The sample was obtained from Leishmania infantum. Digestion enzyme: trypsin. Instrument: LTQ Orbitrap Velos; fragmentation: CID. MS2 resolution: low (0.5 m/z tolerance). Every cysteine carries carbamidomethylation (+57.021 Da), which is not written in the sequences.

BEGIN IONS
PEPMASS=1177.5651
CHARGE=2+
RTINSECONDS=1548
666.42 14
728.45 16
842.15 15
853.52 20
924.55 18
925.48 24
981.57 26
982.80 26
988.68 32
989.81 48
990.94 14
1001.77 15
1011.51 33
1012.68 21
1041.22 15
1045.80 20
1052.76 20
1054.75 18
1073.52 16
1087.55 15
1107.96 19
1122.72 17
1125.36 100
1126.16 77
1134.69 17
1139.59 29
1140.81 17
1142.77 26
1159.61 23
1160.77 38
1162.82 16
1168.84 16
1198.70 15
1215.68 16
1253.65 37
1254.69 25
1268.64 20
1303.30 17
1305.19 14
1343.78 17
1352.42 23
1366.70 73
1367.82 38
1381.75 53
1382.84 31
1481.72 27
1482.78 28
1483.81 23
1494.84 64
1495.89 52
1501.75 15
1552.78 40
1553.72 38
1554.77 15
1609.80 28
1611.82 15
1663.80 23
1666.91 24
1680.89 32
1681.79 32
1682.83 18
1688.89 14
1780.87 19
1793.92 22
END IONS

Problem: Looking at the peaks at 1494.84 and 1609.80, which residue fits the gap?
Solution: The distance between the peaks is 114.96, which fits the residue mass of aspartate (D), 115.03.

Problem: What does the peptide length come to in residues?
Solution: 21 amino acid residues.

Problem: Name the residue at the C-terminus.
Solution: Residue: lysine (K).

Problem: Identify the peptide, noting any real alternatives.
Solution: VFEANLADLNQSAGEEEAYRK
ID confidence: 0.99

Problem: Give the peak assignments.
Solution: 1494.84 [y13], 1381.75 [y12], 1495.89 [y13 M+1], 1680.89 [y15], 1681.79 [y15 M+1], 1382.84 [y12 M+1], 1139.59 [y10], 1609.80 [y14], 981.57 [y8], 1663.80 [y15-17], 1793.92 [y16], 1054.75 [y19^2+], 924.55 [y7], 1215.68 [b11], 1168.84 [p-18^2+], 728.45 [b7-17], 1087.55 [b10], 1198.70 [b11-17], 1688.89 [b16], 666.42 [y5]

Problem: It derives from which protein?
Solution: Small ribosomal subunit protein eS1B (LinJ35.0510, A4IAU1), residues 66 to 86 (other genes whose proteins hold it: 1).

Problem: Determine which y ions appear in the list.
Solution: y5, y7, y8, y10, y12, y13, y14, y15, y16 and y19.